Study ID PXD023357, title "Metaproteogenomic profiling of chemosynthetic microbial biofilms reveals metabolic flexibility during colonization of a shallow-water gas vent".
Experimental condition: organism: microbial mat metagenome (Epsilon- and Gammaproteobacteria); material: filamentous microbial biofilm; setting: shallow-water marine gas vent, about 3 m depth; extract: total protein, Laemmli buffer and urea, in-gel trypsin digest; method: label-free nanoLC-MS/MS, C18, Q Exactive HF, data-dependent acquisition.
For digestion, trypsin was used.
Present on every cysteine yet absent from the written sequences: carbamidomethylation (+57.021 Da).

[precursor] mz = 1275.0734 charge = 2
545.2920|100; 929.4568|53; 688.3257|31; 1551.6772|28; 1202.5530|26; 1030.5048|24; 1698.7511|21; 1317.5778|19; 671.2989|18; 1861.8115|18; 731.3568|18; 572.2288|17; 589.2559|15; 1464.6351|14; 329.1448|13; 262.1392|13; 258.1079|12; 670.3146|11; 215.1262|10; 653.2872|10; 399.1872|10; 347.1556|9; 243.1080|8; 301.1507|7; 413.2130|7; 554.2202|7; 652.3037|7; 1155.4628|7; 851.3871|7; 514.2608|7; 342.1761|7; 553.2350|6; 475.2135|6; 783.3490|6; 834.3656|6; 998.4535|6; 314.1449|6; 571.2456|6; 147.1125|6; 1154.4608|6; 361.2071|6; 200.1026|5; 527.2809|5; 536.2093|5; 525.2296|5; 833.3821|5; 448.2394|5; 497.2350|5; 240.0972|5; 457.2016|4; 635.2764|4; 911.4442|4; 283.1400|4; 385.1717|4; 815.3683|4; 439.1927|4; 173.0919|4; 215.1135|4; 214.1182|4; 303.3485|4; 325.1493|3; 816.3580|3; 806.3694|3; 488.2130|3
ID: SSTAQNVYFSFDGDTPTGEPSVDK
Confidence: secure, 99%
Next best: n/a
Mods: none; Elemental formula: C110H161N27O43; Theoretical neutral mass: 2548.1242 Da; Error: +3.2 ppm; Intensity explained: 85%; Neutral mass: 2548.132 Da; Order not shown by the fragments: S1-A4, G13-D14, P16-T17, G18-E19
Peak annotations:
y1: 147.1125
TA internal: 173.0919
AQ internal: 200.1026
NV internal: 214.1182
QN-CO internal: 215.1135
QN internal: 243.1080
b3-H2O: 258.1079
y2: 262.1392
TAQ-H2O internal: 283.1400
TAQ internal: 301.1507
AQN internal: 314.1449
b4-H2O: 329.1448
QNV internal: 342.1761
b4: 347.1556
y3: 361.2071
PTGE internal: 385.1717
PSVD internal: 399.1872
AQNV internal: 413.2130
y4: 448.2394
b5-H2O: 457.2016
b5: 475.2135
VYFS internal: 497.2350
y5-H2O: 527.2809
y5: 545.2920
b6-H2O: 571.2456
b6-NH3: 572.2288
b6: 589.2559
b7-H2O: 670.3146
b7-NH3: 671.2989
b7: 688.3257
y7: 731.3568
b8-H2O: 833.3821
b8-NH3: 834.3656
b8: 851.3871
y9-H2O: 911.4442
y9: 929.4568
b9: 998.4535
y10: 1030.5048
y12: 1202.5530
y13: 1317.5778
y14: 1464.6351
y15: 1551.6772
y16: 1698.7511
y17: 1861.8115